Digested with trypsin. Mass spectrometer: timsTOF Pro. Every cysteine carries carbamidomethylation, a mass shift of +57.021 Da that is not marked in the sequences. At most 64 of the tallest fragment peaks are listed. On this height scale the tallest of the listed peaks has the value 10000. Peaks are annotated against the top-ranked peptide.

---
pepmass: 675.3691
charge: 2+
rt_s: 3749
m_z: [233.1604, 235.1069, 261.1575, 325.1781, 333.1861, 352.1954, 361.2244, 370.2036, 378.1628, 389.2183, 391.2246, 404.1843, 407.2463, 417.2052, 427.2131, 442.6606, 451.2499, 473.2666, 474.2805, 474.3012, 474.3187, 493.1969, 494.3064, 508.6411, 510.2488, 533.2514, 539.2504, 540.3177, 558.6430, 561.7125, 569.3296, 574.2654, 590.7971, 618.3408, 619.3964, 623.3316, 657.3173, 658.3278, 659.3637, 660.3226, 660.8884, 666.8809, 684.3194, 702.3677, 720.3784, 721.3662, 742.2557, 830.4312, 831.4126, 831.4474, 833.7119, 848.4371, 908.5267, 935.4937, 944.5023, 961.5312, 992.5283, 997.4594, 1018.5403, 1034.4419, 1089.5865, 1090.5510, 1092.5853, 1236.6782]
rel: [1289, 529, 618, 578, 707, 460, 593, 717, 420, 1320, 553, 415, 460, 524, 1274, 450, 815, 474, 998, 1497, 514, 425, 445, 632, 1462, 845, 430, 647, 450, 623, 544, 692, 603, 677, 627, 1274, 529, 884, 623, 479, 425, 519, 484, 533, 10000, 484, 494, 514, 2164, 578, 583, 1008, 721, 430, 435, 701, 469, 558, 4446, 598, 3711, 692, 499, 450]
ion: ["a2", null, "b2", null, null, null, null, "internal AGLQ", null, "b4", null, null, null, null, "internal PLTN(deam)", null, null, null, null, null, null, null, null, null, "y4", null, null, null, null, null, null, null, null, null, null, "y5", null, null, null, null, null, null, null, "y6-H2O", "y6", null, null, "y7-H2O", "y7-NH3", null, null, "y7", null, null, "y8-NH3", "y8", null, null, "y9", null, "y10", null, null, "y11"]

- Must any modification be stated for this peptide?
  Yes, the following: deamidation on N10.

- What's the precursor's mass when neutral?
  Subtract 1.00728 from the m/z and multiply the result by 2: 1348.724 Da.

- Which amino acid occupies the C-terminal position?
  Lysine, i.e. K.

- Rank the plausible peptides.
  * LFAGLQPLTN(deam)FK - good, 90%

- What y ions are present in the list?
  y4, y5, y6, y7, y8, y9, y10 and y11.

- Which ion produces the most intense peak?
  m/z 720.3784 is identified as y6, representing the last 6 residues (PLTNFK), charge 1+.